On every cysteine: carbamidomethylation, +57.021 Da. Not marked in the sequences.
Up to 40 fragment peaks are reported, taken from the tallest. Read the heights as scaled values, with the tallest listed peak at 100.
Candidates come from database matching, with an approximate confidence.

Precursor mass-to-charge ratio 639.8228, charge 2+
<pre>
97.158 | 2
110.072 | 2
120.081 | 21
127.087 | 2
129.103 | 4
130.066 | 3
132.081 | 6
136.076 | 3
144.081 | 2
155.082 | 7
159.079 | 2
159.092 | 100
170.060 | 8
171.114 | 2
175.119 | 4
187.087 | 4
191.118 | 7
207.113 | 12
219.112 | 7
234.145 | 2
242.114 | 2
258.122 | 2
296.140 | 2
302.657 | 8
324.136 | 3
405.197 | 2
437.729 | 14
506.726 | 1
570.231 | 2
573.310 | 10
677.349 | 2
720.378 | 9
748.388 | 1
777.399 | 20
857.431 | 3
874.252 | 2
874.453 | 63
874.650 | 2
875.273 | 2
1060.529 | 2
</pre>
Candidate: FAWPGFGNNIR
Confidence: very high
Chemical formula: C61H83N17O14
Share of listed intensity explained: 77%
Residues whose order the peaks leave open: F1-A2, G7-I10
Annotation: 159.092: immonium W, 874.453: y(8), 120.081: immonium F, 777.399: y(7), 437.729: y(8) 2+, 573.310: y(5), 720.378: y(6), 191.118: a(2), 155.082: internal-PG, 219.112: b(2), 175.119: y(1), 857.431: y(8)-NH3, 1060.529: y(9), 258.122: internal-AW, 127.087: internal-PG-CO, 405.197: b(3)

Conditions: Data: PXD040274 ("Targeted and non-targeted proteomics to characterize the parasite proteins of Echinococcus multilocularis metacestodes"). The sample was prepared from Echinococcus multilocularis. Protease: trypsin. The data were collected using HCD fragmentation.